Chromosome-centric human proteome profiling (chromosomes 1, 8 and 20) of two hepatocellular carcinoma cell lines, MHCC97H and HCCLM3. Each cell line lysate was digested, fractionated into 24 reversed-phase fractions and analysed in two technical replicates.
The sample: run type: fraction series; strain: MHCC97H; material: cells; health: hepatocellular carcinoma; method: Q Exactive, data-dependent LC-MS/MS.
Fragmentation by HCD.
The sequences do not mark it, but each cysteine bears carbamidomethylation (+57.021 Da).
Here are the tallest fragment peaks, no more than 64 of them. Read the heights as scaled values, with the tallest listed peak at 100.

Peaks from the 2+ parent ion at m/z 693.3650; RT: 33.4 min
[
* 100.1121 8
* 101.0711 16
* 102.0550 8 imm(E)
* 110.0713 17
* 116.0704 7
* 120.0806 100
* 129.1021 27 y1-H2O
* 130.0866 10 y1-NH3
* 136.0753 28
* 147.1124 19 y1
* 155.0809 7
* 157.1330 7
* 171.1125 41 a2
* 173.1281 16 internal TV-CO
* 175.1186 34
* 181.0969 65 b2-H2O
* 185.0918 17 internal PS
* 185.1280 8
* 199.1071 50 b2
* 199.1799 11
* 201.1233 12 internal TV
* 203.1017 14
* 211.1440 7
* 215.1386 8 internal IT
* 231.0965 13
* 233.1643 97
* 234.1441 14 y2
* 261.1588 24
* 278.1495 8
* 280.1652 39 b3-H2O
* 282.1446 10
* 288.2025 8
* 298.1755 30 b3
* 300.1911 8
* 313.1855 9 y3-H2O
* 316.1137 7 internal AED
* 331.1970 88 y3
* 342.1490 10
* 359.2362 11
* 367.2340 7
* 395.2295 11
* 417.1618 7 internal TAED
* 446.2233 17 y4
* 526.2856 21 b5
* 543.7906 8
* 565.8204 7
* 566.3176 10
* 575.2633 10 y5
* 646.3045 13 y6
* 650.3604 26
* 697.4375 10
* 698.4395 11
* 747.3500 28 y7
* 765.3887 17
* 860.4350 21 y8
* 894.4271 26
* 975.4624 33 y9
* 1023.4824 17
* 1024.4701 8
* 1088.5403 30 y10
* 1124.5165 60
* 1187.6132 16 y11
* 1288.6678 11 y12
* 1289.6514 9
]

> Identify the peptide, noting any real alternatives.
PTVLDITAEDPSK
Certainty: fairly confident

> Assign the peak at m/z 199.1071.
m/z 199.1071 corresponds to b2, i.e. the first 2 residues (PT), charge 1+.